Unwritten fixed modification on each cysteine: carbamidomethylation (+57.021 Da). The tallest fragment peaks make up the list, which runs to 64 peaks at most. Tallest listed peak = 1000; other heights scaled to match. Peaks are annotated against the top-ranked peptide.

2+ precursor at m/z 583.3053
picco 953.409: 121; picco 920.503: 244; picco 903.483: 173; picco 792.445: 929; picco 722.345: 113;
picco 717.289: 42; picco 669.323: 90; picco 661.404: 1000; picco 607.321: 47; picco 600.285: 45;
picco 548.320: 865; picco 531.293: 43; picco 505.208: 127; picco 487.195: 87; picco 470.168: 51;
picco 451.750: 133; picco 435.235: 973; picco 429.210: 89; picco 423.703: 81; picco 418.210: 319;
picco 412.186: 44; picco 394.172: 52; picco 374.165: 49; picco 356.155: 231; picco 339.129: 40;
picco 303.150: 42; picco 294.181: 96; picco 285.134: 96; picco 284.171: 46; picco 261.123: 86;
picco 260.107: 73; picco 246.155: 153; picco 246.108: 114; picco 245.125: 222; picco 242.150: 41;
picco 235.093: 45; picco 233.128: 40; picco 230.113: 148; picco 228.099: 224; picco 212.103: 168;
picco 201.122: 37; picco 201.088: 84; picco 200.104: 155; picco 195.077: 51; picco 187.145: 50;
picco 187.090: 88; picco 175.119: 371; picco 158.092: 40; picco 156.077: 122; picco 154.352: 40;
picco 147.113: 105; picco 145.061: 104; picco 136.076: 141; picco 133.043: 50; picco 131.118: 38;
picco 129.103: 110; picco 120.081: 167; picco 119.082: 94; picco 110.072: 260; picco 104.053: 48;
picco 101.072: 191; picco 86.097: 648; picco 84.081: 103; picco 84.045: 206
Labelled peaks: 84.045 immonium Q-17; 86.097 immonium L/I; 101.072 immonium Q; 104.053 immonium M; 136.076 immonium Y; 145.061 b2; 158.092 y1-17; 175.119 y1; 212.103 internal TQ-18; 228.099 b3-18; 230.113 internal TQ; 233.128 internal PY-28; 246.108 b3; 260.107 internal QM; 261.123 internal PY; 356.155 b4-18; 374.165 b4; 418.210 y3-17; 435.235 y3; 487.195 b5-18; 505.208 b5; 531.293 y4-17; 548.320 y4; 600.285 b6-18; 661.404 y5; 792.445 y6; 903.483 y7-17; 920.503 y7
Top hit: SGTQMILPYR, probability 0.99
Modified residues: none | Chemical formula: C51H84N14O15S | Calculated monoisotopic mass: 1164.5961 Da | Precursor error: -0.1 ppm | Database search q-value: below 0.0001 | Precursor neutral mass: 1164.596 Da

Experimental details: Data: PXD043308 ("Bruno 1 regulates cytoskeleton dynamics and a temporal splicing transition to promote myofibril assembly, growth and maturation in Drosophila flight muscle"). Taxon: Drosophila melanogaster. Recorded for this sample: material: flight muscle. Protease for the digest: trypsin. MS/MS on Q Exactive HF, fragmentation by HCD.